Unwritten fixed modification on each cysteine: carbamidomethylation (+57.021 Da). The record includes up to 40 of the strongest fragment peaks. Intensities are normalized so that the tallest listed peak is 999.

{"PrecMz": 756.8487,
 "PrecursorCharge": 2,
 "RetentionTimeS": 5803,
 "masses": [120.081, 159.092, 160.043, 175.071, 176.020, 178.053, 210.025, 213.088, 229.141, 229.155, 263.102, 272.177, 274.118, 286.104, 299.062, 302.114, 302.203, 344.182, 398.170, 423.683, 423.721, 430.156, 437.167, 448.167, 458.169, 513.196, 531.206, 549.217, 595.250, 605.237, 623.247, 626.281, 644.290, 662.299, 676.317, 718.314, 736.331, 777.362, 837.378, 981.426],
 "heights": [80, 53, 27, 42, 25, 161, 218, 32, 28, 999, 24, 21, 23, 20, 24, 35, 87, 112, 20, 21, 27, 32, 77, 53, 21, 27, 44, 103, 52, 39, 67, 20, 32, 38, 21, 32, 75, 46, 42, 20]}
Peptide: SSFDWLTGSSTDPL
Chance of being right: 0.99
Modifications: none
Intensity explained: 64%
Cleavages seen: 8 of 13
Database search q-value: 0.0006
From protein: DNA-dependent protein kinase catalytic subunit (PRKDC, P78527)
Measured neutral mass: 1511.683 Da
Residues whose order the peaks leave open: F3-D4, G8-S9, S10-T11, P13-L14
Fragment assignments:
120.081  imm F
159.092  imm W
175.071  b2
213.088  internal DP
229.155  y2
263.102  internal FD
274.118  internal DW-CO
302.114  internal DW
344.182  y3
437.167  b4
595.250  a5
605.237  b5-H2O
623.247  b5
676.317  y7
718.314  b6-H2O
736.331  b6
777.362  y8
837.378  b7
981.426  b9

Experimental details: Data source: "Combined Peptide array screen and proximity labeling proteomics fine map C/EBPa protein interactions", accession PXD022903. Organism of origin: Homo sapiens. The proteins had been digested by trypsin. These are HCD spectra.